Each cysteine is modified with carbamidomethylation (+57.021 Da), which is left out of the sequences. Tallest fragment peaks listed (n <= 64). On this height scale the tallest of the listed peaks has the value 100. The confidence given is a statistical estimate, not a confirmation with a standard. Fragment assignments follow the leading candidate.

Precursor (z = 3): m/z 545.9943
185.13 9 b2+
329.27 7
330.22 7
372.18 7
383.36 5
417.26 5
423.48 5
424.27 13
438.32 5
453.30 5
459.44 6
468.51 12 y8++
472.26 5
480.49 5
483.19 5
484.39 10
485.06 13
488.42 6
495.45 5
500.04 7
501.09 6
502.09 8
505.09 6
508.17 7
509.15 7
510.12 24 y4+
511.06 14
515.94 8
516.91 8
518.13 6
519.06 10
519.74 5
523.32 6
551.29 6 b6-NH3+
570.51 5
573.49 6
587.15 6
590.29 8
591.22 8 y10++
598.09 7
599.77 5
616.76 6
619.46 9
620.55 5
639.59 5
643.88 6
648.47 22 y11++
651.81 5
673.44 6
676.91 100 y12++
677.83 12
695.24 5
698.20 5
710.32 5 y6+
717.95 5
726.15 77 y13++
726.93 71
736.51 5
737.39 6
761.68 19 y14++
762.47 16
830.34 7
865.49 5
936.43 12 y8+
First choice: LAVGNIK[Label:2H(4)]PESLSEIR[Label:13C(6)] 0.99
Modified residues: a SILAC label on K7 and a heavy SILAC label on R15
Intensity explained: 41%
Bonds covered: 8 of 14
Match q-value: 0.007
Source protein: Cytoplasmic dynein 2 heavy chain 1 (DYNC2H1, Q8NCM8)
Protein positions: 2990-3004
Species: Homo sapiens
Residues whose order the peaks leave open: I6-K7, P8-E9, S10-L11, S12-R15

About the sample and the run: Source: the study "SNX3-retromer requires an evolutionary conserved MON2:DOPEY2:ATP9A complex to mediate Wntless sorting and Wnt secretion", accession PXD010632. Sample source (organism): Homo sapiens. Sample conditions: strain: RPE-1; material: cell lysate; extract: GFP nanotrap immunoprecipitation; silac channels: GFP (light), GFP-SNX3 (medium), GFP-SNX12 (heavy). Proteolysis was carried out with trypsin. MS instrument: LTQ Orbitrap Velos | fragmentation: CID. Fragment masses are of low resolution, good to about 0.5 m/z.